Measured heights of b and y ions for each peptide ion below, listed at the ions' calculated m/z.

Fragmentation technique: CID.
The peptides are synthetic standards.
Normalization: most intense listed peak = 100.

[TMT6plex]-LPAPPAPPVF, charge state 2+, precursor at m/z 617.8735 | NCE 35
• 343.254 3 b1
• 362.207 1 y3
• 459.260 84 y4
• 511.344 13 b3
• 608.397 7 b4
• 724.403 11 y7
• 776.487 100 b6
• 873.540 2 b7
• 892.493 3 y9

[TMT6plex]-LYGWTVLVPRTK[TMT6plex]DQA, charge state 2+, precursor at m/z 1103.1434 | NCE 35
• 343.254 3 b1
• 506.318 3 b2
• 563.339 5 b3
• 728.938 1 y11++
• 749.418 6 b4
• 758.448 2 b11++
• 791.446 2 y5
• 821.978 2 y12++
• 850.466 8 b5
• 932.020 7 y14++
• 937.077 5 b12++
• 947.547 1 y6
• 949.534 10 b6
• 994.590 100 b13++
• 1044.600 25 y7
• 1058.620 10 b14++
• 1062.619 15 b7
• 1143.668 8 y8
• 1161.687 13 b8
• 1256.752 8 y9
• 1355.821 5 y10
• 1456.869 6 y11
• 1642.948 2 y12
• 1699.969 4 y13
• 1863.033 4 y14

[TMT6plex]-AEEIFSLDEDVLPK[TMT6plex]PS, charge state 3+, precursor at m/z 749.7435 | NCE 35
• 329.210 3 y4++
• 385.752 6 y5++
• 559.292 4 b3
• 560.361 9 y3
• 614.835 6 y9++
• 657.413 100 y4
• 671.377 5 y10++
• 672.377 10 b4
• 714.893 3 y11++
• 770.497 18 y5
• 819.445 17 b5
• 869.566 3 y6
• 906.477 6 b6
• 984.593 2 y7
• 1019.561 14 b7
• 1023.064 47 b14++
• 1134.588 3 b8
• 1263.631 1 b9
• 1341.746 3 y10
• 1378.658 7 b10
• 1477.726 2 b11
• 1590.810 1 b12

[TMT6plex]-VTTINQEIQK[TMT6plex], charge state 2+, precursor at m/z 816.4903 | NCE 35
• 329.239 40 b1
• 376.276 37 y1
• 430.286 28 b2
• 504.334 55 y2
• 531.334 42 b3
• 617.418 56 y3
• 644.418 52 b4
• 746.461 32 y4
• 758.461 28 b5
• 874.520 24 y5
• 886.520 20 b6
• 988.562 100 y6
• 1015.562 58 b7
• 1101.646 25 y7
• 1128.646 47 b8
• 1202.694 40 y8
• 1256.705 36 b9
• 1303.742 92 y9

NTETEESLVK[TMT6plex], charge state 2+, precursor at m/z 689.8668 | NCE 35
• 216.098 3 b2
• 345.140 3 b3
• 376.276 100 y1
• 446.188 4 b4
• 475.344 97 y2
• 517.800 1 y7++
• 575.231 10 b5
• 582.321 4 y8++
• 588.428 18 y3
• 632.845 9 y9++
• 675.460 36 y4
• 704.273 6 b6
• 791.305 7 b7
• 804.503 15 y5
• 904.389 39 b8
• 933.545 7 y6
• 1003.458 61 b9
• 1034.593 12 y7
• 1163.636 4 y8

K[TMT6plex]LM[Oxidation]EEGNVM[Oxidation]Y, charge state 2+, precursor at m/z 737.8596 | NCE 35
• 329.117 28 y2
• 428.185 8 y3
• 471.349 6 b2
• 542.228 3 y4
• 573.805 33 b8++
• 599.249 8 y5
• 618.385 6 b3
• 647.323 100 b9++
• 747.427 6 b4
• 857.335 3 y7
• 876.470 14 b5
• 933.491 6 b6
• 1004.370 3 y8
• 1047.534 14 b7
• 1146.603 53 b8

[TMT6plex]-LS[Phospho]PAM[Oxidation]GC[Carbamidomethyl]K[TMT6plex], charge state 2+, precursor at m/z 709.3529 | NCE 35
• 343.254 11 b1
• 376.276 7 y1
• 510.253 33 b2
• 536.306 4 y2
• 593.328 15 y3
• 607.305 1 b3
• 678.343 73 b4
• 740.363 6 y4
• 825.378 8 b5
• 882.399 1 b6
• 908.453 100 y6
• 1042.430 2 b7
• 1075.452 3 y7

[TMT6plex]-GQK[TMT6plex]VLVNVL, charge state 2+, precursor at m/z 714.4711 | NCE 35
• 436.292 10 b4++
• 492.834 22 b5++
• 542.368 34 b6++
• 599.390 75 b7++
• 648.924 100 b8++
• 772.508 2 b3
• 871.577 3 b4
• 984.661 4 b5
• 1083.729 5 b6
• 1197.772 1 b7

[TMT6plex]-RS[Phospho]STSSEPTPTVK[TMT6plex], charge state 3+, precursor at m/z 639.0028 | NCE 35
• 277.138 2 b2++
• 337.226 42 y4++
• 371.178 8 b4++
• 376.276 21 y1
• 386.271 2 b1
• 387.750 3 y5++
• 414.694 4 b5++
• 436.276 22 y6++
• 458.210 1 b6++
• 475.344 17 y2
• 500.797 1 y7++
• 522.732 71 b7++
• 544.313 3 y8++
• 553.270 4 b2
• 571.258 13 b8++
• 576.392 17 y3
• 587.829 4 y9++
• 621.782 30 b9++
• 670.308 2 b10++
• 673.445 100 y4
• 681.869 2 y11++
• 720.832 5 b11++
• 741.349 1 b4
• 770.366 3 b12++
• 774.492 7 y5
• 828.381 2 b5
• 871.545 51 y6
• 915.413 2 b6
• 1000.588 2 y7
• 1044.456 27 b7
• 1087.620 3 y8
• 1242.557 1 b9